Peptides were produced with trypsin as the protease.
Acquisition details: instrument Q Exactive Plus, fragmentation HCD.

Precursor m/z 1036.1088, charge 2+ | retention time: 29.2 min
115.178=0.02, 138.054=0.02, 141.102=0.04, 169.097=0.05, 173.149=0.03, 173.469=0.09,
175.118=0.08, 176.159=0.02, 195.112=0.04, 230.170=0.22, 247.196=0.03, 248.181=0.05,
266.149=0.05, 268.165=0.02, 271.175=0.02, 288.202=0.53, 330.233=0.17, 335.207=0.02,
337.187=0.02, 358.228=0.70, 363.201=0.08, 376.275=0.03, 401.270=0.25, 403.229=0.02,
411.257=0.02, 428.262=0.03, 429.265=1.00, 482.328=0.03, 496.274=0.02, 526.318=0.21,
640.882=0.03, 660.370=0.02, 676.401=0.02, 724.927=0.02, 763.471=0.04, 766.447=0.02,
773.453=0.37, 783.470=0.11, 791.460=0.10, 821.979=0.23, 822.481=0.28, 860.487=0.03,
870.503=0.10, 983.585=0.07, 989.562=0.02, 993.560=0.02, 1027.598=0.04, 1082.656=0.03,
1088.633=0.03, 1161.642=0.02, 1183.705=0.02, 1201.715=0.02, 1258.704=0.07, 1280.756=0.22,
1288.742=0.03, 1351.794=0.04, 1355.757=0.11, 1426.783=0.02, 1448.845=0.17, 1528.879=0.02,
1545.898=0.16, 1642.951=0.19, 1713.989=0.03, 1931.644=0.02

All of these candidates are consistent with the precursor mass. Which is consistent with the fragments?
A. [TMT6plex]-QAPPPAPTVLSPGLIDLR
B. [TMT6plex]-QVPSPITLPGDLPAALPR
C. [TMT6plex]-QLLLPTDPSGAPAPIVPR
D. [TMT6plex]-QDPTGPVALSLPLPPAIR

Answer: A

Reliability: confident, 99%
Peak labels:
175.118: y1
288.202: y2
403.229: y3
783.470: y7
870.503: y8
983.585: y9
1082.656: y10
1183.705: y11
1280.756: y12
640.882: y12++
1351.794: y13
676.401: y13++
1448.845: y14
724.927: y14++
1545.898: y15
773.453: y15++
1642.951: y16
821.979: y16++
1713.989: y17
358.228: b1
429.265: b2
526.318: b3
791.460: b6
989.562: b8
1088.633: b9
1201.715: b10
1288.742: b11
271.175: y2-NH3
766.447: y7-NH3
1528.879: y15-NH3
411.257: b2-H2O
330.233: a1
401.270: a2
763.471: a6
1027.598: prec-NH3++
141.102: internal AP-CO
169.097: internal AP
195.112: internal PP
266.149: internal APP
268.165: internal PGL
363.201: internal APPP
496.274: internal PGLID
230.170: whole tag
822.481: y16++ 13C